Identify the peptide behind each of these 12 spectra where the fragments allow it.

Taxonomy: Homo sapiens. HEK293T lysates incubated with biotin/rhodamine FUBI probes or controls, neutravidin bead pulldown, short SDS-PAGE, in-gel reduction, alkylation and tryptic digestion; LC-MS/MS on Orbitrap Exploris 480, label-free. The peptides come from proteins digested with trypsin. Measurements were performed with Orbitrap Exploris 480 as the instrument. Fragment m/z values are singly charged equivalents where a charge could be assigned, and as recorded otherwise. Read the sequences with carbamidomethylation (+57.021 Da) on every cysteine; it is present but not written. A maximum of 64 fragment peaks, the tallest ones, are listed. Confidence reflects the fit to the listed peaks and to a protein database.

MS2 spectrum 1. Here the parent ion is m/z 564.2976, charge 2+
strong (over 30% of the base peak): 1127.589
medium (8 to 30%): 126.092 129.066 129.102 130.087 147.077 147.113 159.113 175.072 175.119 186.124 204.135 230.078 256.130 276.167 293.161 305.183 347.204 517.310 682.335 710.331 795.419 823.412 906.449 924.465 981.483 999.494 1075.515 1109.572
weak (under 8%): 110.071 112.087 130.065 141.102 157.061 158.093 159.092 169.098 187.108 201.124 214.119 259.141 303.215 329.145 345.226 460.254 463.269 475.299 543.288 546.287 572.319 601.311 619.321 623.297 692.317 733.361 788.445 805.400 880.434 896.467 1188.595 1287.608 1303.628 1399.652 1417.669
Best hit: [+26.0157]-QSLSHMLSAK
Confidence: 25%
Explained peaks: y(1) +K = 147.113 | y(3) +SA = 305.183 | b(6) = 710.331 | b(7) +L = 823.412 | b(9) +SA = 981.483 | y(1)-H2O = 129.102 | y(1)-NH3 = 130.087 | y(2)-NH3 = 201.124 | b(6)-H2O = 692.317 | b(7)-H2O = 805.400 | a(2) = 214.119 | a(6) = 682.335 | a(7) = 795.419 | parent = 1127.589 | imm. H = 110.071

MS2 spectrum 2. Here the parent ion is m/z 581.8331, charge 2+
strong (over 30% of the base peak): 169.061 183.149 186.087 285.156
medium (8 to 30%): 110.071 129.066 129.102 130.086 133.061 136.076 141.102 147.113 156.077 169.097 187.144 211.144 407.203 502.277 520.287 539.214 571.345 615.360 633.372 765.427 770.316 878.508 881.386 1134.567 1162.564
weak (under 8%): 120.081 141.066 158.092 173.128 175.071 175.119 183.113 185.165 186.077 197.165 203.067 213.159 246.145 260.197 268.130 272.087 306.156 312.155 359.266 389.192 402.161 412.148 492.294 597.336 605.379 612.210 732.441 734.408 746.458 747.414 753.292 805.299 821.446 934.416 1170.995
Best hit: GQVLPAHTLLN
Confidence: 99%
Calculated monoisotopic mass: 1161.6506 Da; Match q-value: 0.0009
Explained peaks: y(1) +N = 133.061 | y(2) +L = 246.145 | y(5) +HTL = 597.336 | y(7) +PA = 765.427 | y(8) +L = 878.508 | b(2) +GQ = 186.087 | b(3) +V = 285.156 | y(7)-H2O = 747.414 | b(2)-NH3 = 169.061 | b(3)-NH3 = 268.130 | a(2) = 158.092 | PAH internal = 306.156 | PAHT internal = 407.203 | PAHTL internal = 520.287 | PAHTLL internal = 633.372 | imm. H = 110.071

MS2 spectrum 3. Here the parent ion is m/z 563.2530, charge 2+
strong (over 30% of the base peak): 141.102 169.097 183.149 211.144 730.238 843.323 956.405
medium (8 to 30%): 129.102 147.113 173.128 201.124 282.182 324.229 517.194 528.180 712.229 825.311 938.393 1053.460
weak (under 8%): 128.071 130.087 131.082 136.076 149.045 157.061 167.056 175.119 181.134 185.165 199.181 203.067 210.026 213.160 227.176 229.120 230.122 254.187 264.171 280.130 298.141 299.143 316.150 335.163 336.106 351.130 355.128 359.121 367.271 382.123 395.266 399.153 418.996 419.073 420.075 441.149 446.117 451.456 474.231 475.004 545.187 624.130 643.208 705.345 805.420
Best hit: no peptide assigned

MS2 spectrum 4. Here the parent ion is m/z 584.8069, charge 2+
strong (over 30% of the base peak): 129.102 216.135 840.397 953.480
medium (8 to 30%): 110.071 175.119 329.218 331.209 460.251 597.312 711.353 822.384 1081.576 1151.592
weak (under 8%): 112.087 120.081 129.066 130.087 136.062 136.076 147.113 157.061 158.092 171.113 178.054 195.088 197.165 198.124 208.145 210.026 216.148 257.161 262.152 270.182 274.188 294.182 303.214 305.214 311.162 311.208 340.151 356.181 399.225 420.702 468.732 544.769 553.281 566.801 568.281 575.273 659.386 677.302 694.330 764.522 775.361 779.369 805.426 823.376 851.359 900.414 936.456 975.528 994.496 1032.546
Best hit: SKIENHEGVR
Confidence: 99%
Calculated monoisotopic mass: 1167.5996 Da; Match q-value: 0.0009
Explained peaks: y(1) +R = 175.119 | y(2) +V = 274.188 | y(3) +G = 331.209 | y(4) +E = 460.251 | y(5) +H = 597.312 | y(6) +N = 711.353 | y(6) 2+ = 356.181 | y(7) +E = 840.397 | y(7) 2+ = 420.702 | y(8) +I = 953.480 | y(9) +K = 1081.576 | b(2) +SK = 216.135 | b(3) +I = 329.218 | b(9) = 994.496 | y(1)-NH3 = 158.092 | y(2)-NH3 = 257.161 | y(6)-NH3 = 694.330 | y(7)-H2O = 822.384 | y(7)-NH3 = 823.376 | y(8)-NH3 = 936.456 | y(8)-NH3 2+ = 468.732 | b(2)-H2O = 198.124 | b(3)-H2O = 311.208 | imm. H = 110.071 | imm. R-NH3 = 112.087

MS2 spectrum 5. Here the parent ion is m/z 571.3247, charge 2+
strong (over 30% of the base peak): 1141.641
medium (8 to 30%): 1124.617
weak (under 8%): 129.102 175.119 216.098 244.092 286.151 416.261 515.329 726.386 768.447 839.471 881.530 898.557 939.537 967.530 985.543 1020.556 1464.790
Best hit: NELNRVIQR
Confidence: 99%
Calculated monoisotopic mass: 1140.6364 Da; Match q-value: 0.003
Explained peaks: y(1) +R = 175.119 | y(3) +IQ = 416.261 | y(4) +V = 515.329 | y(7) +LNR = 898.557 | b(2) +NE = 244.092 | b(6) = 726.386 | b(7) +I = 839.471 | b(8) +Q = 967.530 | y(2)-NH3 = 286.151 | y(6)-NH3 = 768.447 | y(7)-NH3 = 881.530 | a(2) = 216.098 | a(8) = 939.537 | parent = 1141.641

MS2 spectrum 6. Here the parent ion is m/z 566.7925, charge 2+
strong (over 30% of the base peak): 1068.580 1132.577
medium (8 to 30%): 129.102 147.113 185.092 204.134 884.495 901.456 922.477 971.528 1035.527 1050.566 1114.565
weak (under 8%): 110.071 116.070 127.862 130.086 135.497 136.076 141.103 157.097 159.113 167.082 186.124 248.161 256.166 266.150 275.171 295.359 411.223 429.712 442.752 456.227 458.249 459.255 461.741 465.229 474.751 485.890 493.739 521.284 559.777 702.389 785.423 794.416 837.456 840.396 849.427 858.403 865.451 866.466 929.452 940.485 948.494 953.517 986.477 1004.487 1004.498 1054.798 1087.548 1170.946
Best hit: PSVM[+15.9949]RSPSAGK
Confidence: 99%
Calculated monoisotopic mass: 1131.5706 Da; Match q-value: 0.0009
Explained peaks: y(1) +K = 147.113 | y(2) +G = 204.134 | y(3) +A = 275.171 | y(5) +PS = 459.255 | y(7) +RS = 702.389 | y(8) +M[+15.9949] = 849.427 | y(9) +V = 948.494 | y(9) 2+ = 474.751 | y(10) +S = 1035.527 | b(2) +PS = 185.092 | b(8) 2+ = 429.712 | b(9) +A = 929.452 | b(9) 2+ = 465.229 | b(10) +G = 986.477 | b(10) 2+ = 493.739 | y(1)-H2O = 129.102 | y(1)-NH3 = 130.086 | y(2)-H2O = 186.124 | y(8)-CH4SO = 785.423 | y(9)-CH4SO = 884.495 | y(9)-CH4SO 2+ = 442.752 | y(10)-CH4SO = 971.528 | b(2)-H2O = 167.082 | b(3)-H2O = 266.150 | b(8)-CH4SO = 794.416 | b(8)-H2O = 840.396 | b(9)-CH4SO = 865.451 | b(9)-H2O 2+ = 456.227 | b(10)-CH4SO = 922.477 | a(2) = 157.097 | a(3) = 256.166 | a(9) = 901.456 | parent = 1132.577

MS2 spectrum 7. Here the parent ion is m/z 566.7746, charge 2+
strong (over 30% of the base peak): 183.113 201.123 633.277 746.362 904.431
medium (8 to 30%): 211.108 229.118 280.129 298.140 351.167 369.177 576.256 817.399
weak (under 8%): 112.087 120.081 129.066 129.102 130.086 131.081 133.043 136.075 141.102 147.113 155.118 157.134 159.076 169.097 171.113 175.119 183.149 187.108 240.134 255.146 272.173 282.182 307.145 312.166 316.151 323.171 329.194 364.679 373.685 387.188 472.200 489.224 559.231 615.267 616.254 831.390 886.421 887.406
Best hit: [+42.0106]-SVSALGSCGPR
Confidence: 90%
Calculated monoisotopic mass: 1131.5343 Da; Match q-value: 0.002
Explained peaks: y(1) +R = 175.119 | y(2) +P = 272.173 | y(3) +G = 329.194 | y(4) +C = 489.224 | y(5) +S = 576.256 | y(6) +G = 633.277 | y(7) +L = 746.362 | y(7) 2+ = 373.685 | y(8) +A = 817.399 | y(9) +S = 904.431 | b(2) +[+42.0106]-SV = 229.118 | b(3) +S = 316.151 | b(4) +A = 387.188 | y(2)-NH3 = 255.146 | y(3)-NH3 = 312.166 | y(4)-NH3 = 472.200 | y(5)-NH3 = 559.231 | y(6)-H2O = 615.267 | y(6)-NH3 = 616.254 | y(7)-H2O 2+ = 364.679 | y(9)-H2O = 886.421 | y(9)-NH3 = 887.406 | b(2)-H2O = 211.108 | b(3)-H2O = 298.140 | b(4)-H2O = 369.177 | a(2) = 201.123 | SA-CO internal = 131.081 | SA internal = 159.076 | VS-H2O internal = 169.097 | LG internal = 171.113 | VS internal = 187.108 | imm. R-NH3 = 112.087 | imm. C(cam) = 133.043

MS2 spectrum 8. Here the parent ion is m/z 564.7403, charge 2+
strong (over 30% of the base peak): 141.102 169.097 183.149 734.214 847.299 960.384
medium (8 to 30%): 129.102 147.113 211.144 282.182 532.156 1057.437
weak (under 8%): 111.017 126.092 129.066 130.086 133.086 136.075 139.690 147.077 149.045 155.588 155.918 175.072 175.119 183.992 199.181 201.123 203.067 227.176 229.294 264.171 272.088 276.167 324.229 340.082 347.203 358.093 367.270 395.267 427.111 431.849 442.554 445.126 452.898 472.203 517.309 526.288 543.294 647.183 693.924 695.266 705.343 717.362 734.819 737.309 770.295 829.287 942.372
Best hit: no confident match

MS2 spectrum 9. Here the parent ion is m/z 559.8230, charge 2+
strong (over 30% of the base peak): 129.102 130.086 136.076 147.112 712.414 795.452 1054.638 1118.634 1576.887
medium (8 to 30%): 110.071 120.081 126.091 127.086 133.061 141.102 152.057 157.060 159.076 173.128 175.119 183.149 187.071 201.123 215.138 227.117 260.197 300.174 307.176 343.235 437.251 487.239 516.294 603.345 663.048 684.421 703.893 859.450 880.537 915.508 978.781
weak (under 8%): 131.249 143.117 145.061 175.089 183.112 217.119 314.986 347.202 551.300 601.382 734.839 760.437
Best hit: [+26.0157]-RIGYPVM[+15.9949]IK
Confidence: 75%
Explained peaks: y(1) +K = 147.112 | y(2) +I = 260.197 | y(5) +PVM[+15.9949] = 603.345 | b(4) = 516.294 | b(5) 2+ +P = 307.176 | b(6) +V = 712.414 | b(7) +M[+15.9949] = 859.450 | y(1)-H2O = 129.102 | y(1)-NH3 = 130.086 | y(3)-CH4SO = 343.235 | b(7)-CH4SO = 795.452 | a(6) = 684.421 | parent = 1118.634 | imm. Y = 136.076

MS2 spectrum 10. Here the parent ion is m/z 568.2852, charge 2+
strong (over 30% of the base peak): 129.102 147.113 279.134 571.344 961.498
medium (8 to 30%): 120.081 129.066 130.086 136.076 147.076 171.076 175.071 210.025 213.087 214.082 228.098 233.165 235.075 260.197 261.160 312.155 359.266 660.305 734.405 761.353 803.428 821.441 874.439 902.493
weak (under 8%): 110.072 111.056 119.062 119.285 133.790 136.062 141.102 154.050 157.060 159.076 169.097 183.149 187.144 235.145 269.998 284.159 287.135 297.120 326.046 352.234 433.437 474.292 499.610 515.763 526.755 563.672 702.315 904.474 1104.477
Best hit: SSGT[-18.0106]SYPDVLK
Confidence: 80%
Could also be: SSGTS[-18.0106]YPDVLK (confidence 10%)
Explained peaks (first sequence): y(1) +K = 147.113 | y(2) +L = 260.197 | y(3) +V = 359.266 | y(4) +D = 474.292 | y(5) +P = 571.344 | y(6) +Y = 734.405 | y(7) +S = 821.441 | y(8) +T[-18.0106] = 904.474 | y(9) +G = 961.498 | b(2) +SS = 175.071 | y(1)-H2O = 129.102 | y(1)-NH3 = 130.086 | y(7)-H2O = 803.428 | y(10)-H2O 2+ = 515.763 | b(2)-H2O = 157.060 | b(3)-H2O = 214.082 | b(4)-H2O = 297.120 | a(2) = 147.076 | T[-18.0106]S internal = 171.076 | PD internal = 213.087 | SGT[-18.0106] internal = 228.098 | PDV internal = 312.155 | imm. Y = 136.076

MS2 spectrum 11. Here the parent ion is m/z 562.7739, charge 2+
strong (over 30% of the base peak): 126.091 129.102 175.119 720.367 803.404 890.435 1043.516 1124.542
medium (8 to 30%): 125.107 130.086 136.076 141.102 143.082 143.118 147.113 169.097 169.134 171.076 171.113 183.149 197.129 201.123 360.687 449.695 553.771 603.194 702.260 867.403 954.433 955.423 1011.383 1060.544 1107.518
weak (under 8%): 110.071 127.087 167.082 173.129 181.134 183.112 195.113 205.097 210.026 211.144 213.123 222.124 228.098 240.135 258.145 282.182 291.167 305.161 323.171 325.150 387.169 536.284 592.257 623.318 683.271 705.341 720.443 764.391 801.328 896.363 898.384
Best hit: [+42.0106]-KSM[+15.9949]PSFVDR
Confidence: 85%
Calculated monoisotopic mass: 1123.5332 Da; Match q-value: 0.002
Explained peaks: y(1) +R = 175.119 | y(4) +FVD = 536.284 | y(5) +S = 623.318 | y(6) +P = 720.367 | y(6) 2+ = 360.687 | y(7) +M[+15.9949] = 867.403 | y(8) +S = 954.433 | b(1) +[+42.0106]-K = 171.113 | b(2) +S = 258.145 | y(7)-CH4SO = 803.404 | y(8)-CH4SO = 890.435 | b(2)-H2O = 240.135 | b(3)-H2O = 387.169 | a(1) = 143.118 | parent-H2O 2+ = 553.771 | parent = 1124.542

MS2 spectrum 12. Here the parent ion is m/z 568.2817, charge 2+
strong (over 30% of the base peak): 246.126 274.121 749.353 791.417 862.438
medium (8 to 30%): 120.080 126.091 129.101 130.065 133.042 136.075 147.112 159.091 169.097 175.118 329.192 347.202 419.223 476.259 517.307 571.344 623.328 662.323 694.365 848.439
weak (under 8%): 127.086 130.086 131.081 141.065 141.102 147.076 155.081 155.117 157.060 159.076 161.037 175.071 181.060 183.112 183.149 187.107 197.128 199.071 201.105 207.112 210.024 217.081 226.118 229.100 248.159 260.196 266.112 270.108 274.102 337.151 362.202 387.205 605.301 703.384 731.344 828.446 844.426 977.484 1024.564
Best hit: CLISGWGNTK
Confidence: 99%
Calculated monoisotopic mass: 1134.5492 Da; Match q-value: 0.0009
Explained peaks: y(1) +K = 147.112 | y(2) +T = 248.159 | y(3) +N = 362.202 | y(4) +G = 419.223 | y(5) +W = 605.301 | y(6) +G = 662.323 | y(7) +S = 749.353 | y(8) +I = 862.438 | b(2) +CL = 274.121 | b(3) +I = 387.205 | y(1)-H2O = 129.101 | y(1)-NH3 = 130.086 | y(7)-H2O = 731.344 | y(8)-H2O = 844.426 | a(1) = 133.042 | a(2) = 246.126 | imm. W = 159.091